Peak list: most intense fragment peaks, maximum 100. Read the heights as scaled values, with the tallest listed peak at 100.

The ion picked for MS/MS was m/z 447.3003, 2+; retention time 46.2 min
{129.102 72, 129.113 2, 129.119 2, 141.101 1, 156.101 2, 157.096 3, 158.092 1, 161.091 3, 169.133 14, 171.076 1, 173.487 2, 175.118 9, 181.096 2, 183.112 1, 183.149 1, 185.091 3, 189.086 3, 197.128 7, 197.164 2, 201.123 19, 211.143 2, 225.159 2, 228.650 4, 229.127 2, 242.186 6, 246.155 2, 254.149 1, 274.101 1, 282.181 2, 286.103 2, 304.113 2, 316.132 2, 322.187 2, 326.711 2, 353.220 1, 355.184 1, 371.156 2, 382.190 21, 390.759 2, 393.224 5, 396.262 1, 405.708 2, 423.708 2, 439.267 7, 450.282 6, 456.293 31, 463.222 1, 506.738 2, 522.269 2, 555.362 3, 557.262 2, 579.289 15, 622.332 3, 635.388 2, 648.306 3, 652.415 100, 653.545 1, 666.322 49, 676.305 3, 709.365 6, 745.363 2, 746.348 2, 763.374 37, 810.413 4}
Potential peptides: {"LKPVPIAR": "confident, 99%"}
Modifications: none; Formula: C42H76N12O9; Precursor error: +0.3 ppm; Bonds covered: 6 of 7; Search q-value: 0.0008
Annotated peaks: 652.415 [y6], 456.293 [y4], 175.118 [y1], 439.267 [y4-NH3], 242.186 [b2], 228.650 [y4++], 555.362 [y5], 635.388 [y6-NH3], 229.127 [y2-NH3], 246.155 [y2], 225.159 [b2-NH3], 129.113 [immonium R], 211.143 [b4-NH3++], 282.181 [internal PIA], 326.711 [y6++], 390.759 [y7++], 158.092 [y1-NH3]
Apparently also in the isolation window: MPSGEFAR (2+, m/z 447.71): 316.132 [b3], 393.224 [y3], 522.269 [y4], 579.289 [y5], 666.322 [y6], 763.374 [y7]

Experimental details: Species: Mus musculus. The proteins had been digested by trypsin. Instrument: Orbitrap Fusion Lumos, HCD.